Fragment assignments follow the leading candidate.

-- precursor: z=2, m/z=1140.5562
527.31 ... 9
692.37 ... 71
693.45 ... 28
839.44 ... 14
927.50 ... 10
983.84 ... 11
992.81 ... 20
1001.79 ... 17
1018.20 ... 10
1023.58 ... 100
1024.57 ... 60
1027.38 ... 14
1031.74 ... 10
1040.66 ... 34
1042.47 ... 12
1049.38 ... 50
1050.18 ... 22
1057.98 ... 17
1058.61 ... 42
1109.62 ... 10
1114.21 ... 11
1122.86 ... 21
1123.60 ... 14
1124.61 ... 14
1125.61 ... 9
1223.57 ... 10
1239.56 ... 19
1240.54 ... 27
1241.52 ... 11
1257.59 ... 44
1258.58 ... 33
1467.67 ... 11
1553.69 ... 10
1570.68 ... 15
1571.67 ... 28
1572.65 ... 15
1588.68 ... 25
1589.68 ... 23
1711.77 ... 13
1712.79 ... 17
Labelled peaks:
y6	692.37
y6 M+1	693.45
y7	839.44
b8	927.50
y18-H2O(2+)	1018.20
y9	1023.58
y9 M+1	1024.57
b9	1042.47
b19(2+)	1057.98
y10	1124.61
y10 M+1	1125.61
b11-H2O	1239.56
b11-NH3	1240.54
b11-NH3 M+1	1241.52
b11	1257.59
b11 M+1	1258.58
y13	1467.67
b14-H2O	1570.68
b14-NH3	1571.67
b14-NH3 M+1	1572.65
b14	1588.68
b14 M+1	1589.68
y15	1711.77
y15 M+1	1712.79
Peptide matches:
  NIDILDENDNTPSFPKSTLF (99%)
Chemical formula: C101H154N24O36
Theoretical neutral mass: 2279.0958 Da
Precursor error: +0.9 ppm
Matched intensity: 67%
Protein: Protocadherin Fat 4 (FAT4, Q6V0I7)
Order taken from the database: N1-L5, D6-E7, P12-S13, P15-L19

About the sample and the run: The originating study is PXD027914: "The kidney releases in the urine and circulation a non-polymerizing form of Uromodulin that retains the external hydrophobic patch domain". Organism(s): Homo sapiens. The sample: method: Orbitrap Fusion Lumos, chymotrypsin digest, CID. Protein digestion was performed with chymotrypsin. Fragmentation was carried out by CID. Fragment masses are of low resolution, good to about 0.5 m/z.